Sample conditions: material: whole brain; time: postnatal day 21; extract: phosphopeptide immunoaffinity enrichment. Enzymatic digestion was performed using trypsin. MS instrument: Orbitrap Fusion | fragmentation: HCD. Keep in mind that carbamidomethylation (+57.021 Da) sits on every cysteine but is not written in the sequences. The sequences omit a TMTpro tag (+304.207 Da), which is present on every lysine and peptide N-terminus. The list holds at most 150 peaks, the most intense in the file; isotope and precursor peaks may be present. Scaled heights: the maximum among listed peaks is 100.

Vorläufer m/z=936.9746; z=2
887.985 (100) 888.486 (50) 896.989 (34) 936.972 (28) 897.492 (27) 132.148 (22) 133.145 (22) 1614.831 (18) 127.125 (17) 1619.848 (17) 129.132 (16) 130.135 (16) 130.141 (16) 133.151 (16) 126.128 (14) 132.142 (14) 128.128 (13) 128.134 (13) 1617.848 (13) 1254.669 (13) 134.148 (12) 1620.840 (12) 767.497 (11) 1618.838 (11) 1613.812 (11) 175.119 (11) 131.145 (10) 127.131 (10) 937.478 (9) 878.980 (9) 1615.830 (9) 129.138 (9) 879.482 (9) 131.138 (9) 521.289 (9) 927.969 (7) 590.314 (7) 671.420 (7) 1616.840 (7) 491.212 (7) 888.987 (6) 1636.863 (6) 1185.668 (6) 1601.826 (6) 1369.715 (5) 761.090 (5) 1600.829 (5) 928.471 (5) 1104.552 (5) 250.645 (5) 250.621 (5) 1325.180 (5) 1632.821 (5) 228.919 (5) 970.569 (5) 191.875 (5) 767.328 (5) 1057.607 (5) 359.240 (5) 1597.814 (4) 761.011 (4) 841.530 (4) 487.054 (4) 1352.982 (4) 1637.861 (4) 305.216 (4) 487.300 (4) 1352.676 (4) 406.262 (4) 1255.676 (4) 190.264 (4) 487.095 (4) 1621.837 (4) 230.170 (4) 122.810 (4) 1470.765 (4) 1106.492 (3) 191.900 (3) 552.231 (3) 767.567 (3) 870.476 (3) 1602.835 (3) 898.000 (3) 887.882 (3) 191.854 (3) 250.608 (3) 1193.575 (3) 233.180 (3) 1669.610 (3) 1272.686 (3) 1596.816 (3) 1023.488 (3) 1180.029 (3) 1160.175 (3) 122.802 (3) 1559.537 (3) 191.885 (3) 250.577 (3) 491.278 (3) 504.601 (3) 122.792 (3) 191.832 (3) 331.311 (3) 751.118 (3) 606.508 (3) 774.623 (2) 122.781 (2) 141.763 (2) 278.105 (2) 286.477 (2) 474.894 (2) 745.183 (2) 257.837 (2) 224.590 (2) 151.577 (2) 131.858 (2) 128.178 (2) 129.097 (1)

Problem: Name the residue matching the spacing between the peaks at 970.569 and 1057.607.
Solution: gap=87.038; residue=serine (S); residue mass=87.032

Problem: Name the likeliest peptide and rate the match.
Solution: TDS(+79.97)QSEAVAIQAIR
ID confidence: very high, 98%

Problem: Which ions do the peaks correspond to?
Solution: [(126.128, "reporter ion"), (127.125, "reporter ion"), (127.131, "reporter ion"), (128.128, "reporter ion"), (128.134, "reporter ion"), (129.132, "reporter ion"), (129.138, "reporter ion"), (130.135, "reporter ion"), (130.141, "reporter ion"), (131.138, "reporter ion"), (131.145, "reporter ion"), (132.142, "reporter ion"), (132.148, "reporter ion"), (133.145, "reporter ion"), (133.151, "reporter ion"), (134.148, "reporter ion"), (175.119, "y1"), (305.216, "tag ion"), (359.240, "y3"), (406.262, "b1"), (487.300, "y4"), (521.289, "b2"), (590.314, "b3-H3PO4"), (671.420, "y6"), (841.530, "y8"), (887.985, "parent-H3PO4 2+"), (888.486, "parent-H3PO4 2+ 13C"), (888.987, "parent-H3PO4 2+ 13C2"), (927.969, "parent-H2O 2+"), (928.471, "parent-H2O 2+ 13C"), (936.972, "parent 2+"), (937.478, "parent 2+ 13C"), (970.569, "y9"), (1057.607, "y10"), (1104.552, "b8-H3PO4"), (1185.668, "y11"), (1369.715, "y13-H3PO4")]